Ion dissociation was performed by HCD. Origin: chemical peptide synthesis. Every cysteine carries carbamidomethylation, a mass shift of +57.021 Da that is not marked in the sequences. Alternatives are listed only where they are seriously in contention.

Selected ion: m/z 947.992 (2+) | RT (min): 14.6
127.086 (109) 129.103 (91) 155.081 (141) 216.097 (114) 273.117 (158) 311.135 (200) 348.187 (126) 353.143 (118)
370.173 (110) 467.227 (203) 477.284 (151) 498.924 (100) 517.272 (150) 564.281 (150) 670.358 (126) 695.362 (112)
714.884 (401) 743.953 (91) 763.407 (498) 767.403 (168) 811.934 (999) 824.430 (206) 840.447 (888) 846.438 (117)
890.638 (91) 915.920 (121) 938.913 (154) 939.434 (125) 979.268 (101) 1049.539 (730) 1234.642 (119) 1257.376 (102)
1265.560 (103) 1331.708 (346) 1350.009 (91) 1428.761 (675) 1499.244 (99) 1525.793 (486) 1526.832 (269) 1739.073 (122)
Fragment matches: 348.187 = y4 | 670.358 = y7 +PPQ | 767.403 = y8 +P | 824.430 = y9 +G | 1049.539 = y11 +PQ | 1234.642 = y13 +GK | 1331.708 = y14 +P | 1428.761 = y15 +P | 714.884 = y15^2 | 1525.793 = y16 +P | 763.407 = y16^2 | 811.934 = y17^2 +P | 840.447 = y18^2 +G | 216.097 = b2 +SQ | 273.117 = b3 +G | 370.173 = b4 +P | 467.227 = b5 +P | 564.281 = b6 +P | 846.438 = b9 +PGK | 129.103 = y1-H2O | 353.143 = b4-NH3 | 127.086 = int. GP-CO | 155.081 = int. GP | 477.284 = int. PPPGK
Candidates: {"SQGPPPPGKPQGPPPQGGSK": "firm"}
Molecular formula: C83H131N25O26; Monoisotopic mass: 1893.9697 Da; Backbone bonds with an ion: 11 of 19; Measured neutral mass: 1893.969 Da; Residues the ladder does not order: S1-Q2, G8-K9, P10-Q11, P14-Q16, G17-K20